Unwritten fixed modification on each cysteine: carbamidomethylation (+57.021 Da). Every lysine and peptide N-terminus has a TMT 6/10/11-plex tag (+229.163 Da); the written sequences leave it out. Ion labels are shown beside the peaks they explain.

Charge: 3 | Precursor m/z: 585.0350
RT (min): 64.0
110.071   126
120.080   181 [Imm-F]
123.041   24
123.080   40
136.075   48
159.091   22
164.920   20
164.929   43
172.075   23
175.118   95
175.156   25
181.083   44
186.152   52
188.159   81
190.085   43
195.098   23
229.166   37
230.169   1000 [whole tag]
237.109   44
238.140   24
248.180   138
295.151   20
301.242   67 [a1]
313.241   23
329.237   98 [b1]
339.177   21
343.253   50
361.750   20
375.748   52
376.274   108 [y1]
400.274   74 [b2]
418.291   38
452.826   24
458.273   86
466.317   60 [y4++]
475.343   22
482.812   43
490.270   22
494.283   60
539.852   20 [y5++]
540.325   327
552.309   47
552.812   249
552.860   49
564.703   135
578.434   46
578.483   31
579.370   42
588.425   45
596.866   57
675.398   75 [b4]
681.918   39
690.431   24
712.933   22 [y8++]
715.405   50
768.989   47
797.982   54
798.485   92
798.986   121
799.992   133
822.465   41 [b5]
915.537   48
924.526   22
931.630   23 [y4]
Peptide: VAFQFPTKK
Posterior probability: 95%
Next best: nothing close
Modified residues: only the fixed ones
Formula: C76[13C]12H140N15[15N]3O18
Theoretical neutral mass: 1752.0907 Da
Precursor mass error: -4.3 ppm
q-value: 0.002
Species: Mus musculus
Measured neutral mass: 1752.083 Da
Residues the ladder does not order: F3-Q4, P6-K8

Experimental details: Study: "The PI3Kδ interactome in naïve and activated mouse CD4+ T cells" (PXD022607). The sample derives from Mus musculus. The proteins were cleaved with trypsin. Fragmentation: HCD; instrument: Q Exactive Plus.